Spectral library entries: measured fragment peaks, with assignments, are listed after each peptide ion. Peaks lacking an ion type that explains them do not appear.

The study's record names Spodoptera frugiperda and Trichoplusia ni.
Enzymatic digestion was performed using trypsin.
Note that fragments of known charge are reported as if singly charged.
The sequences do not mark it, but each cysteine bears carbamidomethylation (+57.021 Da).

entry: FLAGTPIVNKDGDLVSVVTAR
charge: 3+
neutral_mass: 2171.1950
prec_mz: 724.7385
mz_values: [120.081, 173.128, 175.119, 183.149, 201.124, 211.144, 230.114, 233.165, 243.145, 261.160, 310.212, 332.198, 347.204, 385.208, 389.223, 446.277, 472.254, 480.282, 545.341, 632.374, 728.392, 731.441, 833.467, 844.529, 956.534, 1016.573, 1131.606, 1259.699, 1373.736, 1472.813, 1682.948, 1841.012, 1894.052]
intensity_values: [301, 52, 20, 112, 61, 118, 24, 506, 24, 258, 59, 23, 29, 98, 18, 95, 33, 216, 49, 365, 21, 133, 60, 143, 377, 255, 380, 181, 127, 366, 1000, 151, 148]
annotation: ["F immonium", "int. VT-CO", "y1", "int. PI-CO", "int. VT", "int. PI", "int. AGT", "a2", "b2-H2O", "b2", "int. PIV", "b3", "y3", "int. GDLV", "b4", "y4", "b5-H2O", "y9^2+", "y5", "y6", "y14-NH3^2+", "y7", "y16-NH3^2+", "y8", "y19^2+", "y10", "y11", "y12", "y13", "y14", "y16", "y18", "y19-H2O"]
Estimated probability: 99%

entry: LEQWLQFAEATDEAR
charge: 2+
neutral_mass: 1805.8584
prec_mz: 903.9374
mz_values: [120.081, 158.092, 159.091, 175.119, 215.139, 240.098, 242.150, 243.133, 246.156, 258.110, 272.177, 287.151, 300.172, 315.144, 371.192, 375.199, 426.179, 428.231, 444.190, 490.229, 529.276, 539.259, 557.270, 591.276, 662.311, 670.355, 773.347, 773.865, 791.354, 862.392, 1009.462, 1119.506, 1120.492, 1137.517, 1250.600, 1436.673]
intensity_values: [20, 19, 39, 107, 91, 25, 27, 125, 102, 58, 39, 68, 26, 68, 441, 127, 27, 73, 24, 21, 30, 21, 137, 89, 279, 67, 24, 30, 257, 545, 784, 91, 344, 1000, 863, 416]
annotation: ["F immonium", "y1-NH3", "W immonium", "y1", "a2", "int. EQ-H2O", "int. LQ", "b2", "y2", "int. EQ", "int. WL-CO", "int. QW-CO", "int. WL", "int. QW", "b3", "y3", "int. EQW-H2O", "int. QWL", "int. EQW", "y4", "a4", "b4-H2O", "b4", "y5", "y6", "b5", "y7-H2O", "y13-H2O^2+", "y7", "y8", "y9", "y10-H2O", "y10-NH3", "y10", "y11", "y12"]
Estimated probability: 99%

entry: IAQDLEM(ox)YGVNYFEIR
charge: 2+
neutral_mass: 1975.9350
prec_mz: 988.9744
mz_values: [175.119, 200.103, 244.092, 288.204, 315.131, 428.211, 727.377, 841.425, 997.513, 998.511, 1160.566, 1243.608, 1307.603, 1372.659, 1600.765, 1664.736]
intensity_values: [126, 95, 174, 390, 412, 168, 138, 437, 795, 805, 1000, 661, 330, 597, 154, 136]
annotation: ["y1", "int. AQ", "int. QD", "y2", "int. AQD", "b4", "y5", "y6", "y8", "y8 isotope", "y9", "y10-CH4SO", "y10", "y11-CH4SO", "y13-CH4SO", "y13"]
Estimated probability: 99%

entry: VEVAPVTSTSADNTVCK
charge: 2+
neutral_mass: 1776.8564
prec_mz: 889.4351
mz_values: [169.134, 197.129, 201.123, 229.118, 300.157, 307.145, 328.187, 399.225, 507.259, 621.299, 736.331, 807.363, 894.403, 995.447, 1082.476, 1183.527, 1361.643, 1379.648]
intensity_values: [207, 70, 176, 678, 51, 92, 330, 75, 49, 79, 56, 68, 140, 84, 188, 323, 60, 1000]
annotation: ["int. PV-CO", "int. PV", "a2", "b2", "int. EVA", "y2", "b3", "b4", "y4", "y5", "y6", "y7", "y8", "y9", "y10", "y11", "y13-H2O", "y13"]
Estimated probability: 99%